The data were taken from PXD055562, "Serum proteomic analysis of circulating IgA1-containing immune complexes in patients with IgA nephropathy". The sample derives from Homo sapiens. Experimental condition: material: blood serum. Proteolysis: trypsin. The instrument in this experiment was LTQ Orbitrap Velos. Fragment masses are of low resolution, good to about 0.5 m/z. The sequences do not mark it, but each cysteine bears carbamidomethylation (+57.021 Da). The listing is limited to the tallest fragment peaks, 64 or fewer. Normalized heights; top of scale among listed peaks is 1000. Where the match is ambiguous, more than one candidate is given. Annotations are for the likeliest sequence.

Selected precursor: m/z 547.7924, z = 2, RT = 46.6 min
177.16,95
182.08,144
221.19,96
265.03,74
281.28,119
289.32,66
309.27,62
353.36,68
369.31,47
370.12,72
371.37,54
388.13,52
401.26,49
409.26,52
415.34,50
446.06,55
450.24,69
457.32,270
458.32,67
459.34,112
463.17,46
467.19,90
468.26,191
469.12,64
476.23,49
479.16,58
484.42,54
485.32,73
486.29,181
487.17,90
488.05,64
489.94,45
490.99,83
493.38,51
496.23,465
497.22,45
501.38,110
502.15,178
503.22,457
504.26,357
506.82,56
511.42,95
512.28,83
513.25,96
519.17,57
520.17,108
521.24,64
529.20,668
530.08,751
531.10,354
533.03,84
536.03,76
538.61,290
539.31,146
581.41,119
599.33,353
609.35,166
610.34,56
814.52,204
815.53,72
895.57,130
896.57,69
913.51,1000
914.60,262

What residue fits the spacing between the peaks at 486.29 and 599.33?
Taking the difference yields 113.04, in agreement with leucine or isoleucine (L/I), residue mass 113.08.

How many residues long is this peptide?
It has 10 residues.

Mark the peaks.
y1 +Y = 182.08, y2 +V = 281.28, y3 +Q = 409.26, y4 +S = 496.23, y5 +L = 609.35, b5 = 486.29, b6 +L = 599.33, b8 +SQ = 814.52, b9 +V = 913.51, y4-NH3 = 479.16, b4-H2O = 369.31, b5-H2O = 468.26, b6-H2O = 581.41, b9-H2O = 895.57, p-H2O^2 = 538.61, b5-H2O 13C = 469.12, y4 13C = 497.22, y5 13C = 610.34, b8 13C = 815.53, b9 13C = 914.60

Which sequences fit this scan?
EVGTVLSQVY
Estimated probability: 99%
Runners-up: none

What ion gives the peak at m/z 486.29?
The peak at m/z 486.29 comes from b5, that is, the first 5 residues (EVGTV), charge 1+.

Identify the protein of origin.
Apolipoprotein B-100 (APOB, P04114), residues 4223 to 4232.

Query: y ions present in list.
y1, y2, y3, y4 and y5.